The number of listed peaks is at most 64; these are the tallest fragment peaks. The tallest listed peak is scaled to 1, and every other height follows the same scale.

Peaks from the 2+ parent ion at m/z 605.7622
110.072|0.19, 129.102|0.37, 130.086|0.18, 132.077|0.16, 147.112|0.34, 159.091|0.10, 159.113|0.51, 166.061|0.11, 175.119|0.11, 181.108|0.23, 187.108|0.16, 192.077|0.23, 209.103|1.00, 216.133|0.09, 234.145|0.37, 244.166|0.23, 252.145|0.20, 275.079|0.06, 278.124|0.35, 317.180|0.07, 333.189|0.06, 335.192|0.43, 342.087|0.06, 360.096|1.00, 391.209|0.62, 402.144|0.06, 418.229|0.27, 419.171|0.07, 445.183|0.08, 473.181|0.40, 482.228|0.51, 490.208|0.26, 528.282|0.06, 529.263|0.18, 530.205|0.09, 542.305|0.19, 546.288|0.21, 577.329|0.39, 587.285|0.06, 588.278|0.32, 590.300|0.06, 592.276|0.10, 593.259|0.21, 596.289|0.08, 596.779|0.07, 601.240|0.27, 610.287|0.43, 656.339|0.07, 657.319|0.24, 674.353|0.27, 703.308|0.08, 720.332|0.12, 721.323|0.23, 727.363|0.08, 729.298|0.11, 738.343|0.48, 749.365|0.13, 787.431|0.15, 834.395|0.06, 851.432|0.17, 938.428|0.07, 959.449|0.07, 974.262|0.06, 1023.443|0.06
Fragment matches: 110.07 -> imm. H; 129.10 -> y1-H2O+; 130.09 -> y1-NH3+; 147.11 -> y1+; 181.11 -> a2+; 209.10 -> b2+; 216.13 -> y2-H2O+; 234.15 -> y2+; 317.18 -> y3-H2O+; 335.19 -> y3+; 342.09 -> b3-H2O+; 360.10 -> b3+; 402.14 -> int HC[Trioxidation]I; 418.23 -> y4-CH4SO+; 445.18 -> a4+; 473.18 -> b4+; 482.23 -> y4+; 530.21 -> int HC[Trioxidation]IQ; 546.29 -> y5-CH4SO+; 592.28 -> y5-H2O+; 593.26 -> y5-NH3+; 601.24 -> b5+; 610.29 -> y5+; 720.33 -> y6-H2O+; 721.32 -> y6-NH3+; 729.30 -> b6+; 738.34 -> y6+; 787.43 -> y7-CH4SO+; 834.40 -> y7-NH3+; 851.43 -> y7+; 938.43 -> y8-CH4SO+
Peptide candidates:
* AHC[Trioxidation]IQQM[Oxidation]TSK (0.90)
Mods: trioxidation on C3 and oxidation on M7; Calculated monoisotopic mass: 1209.5118 Da; Error: -1.6 ppm; Explained intensity: 59%; Bonds covered: 8 of 9; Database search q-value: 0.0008; Measured neutral mass: 1209.510 Da

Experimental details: The biological source of the sample is Mus musculus. The proteins had been digested by trypsin.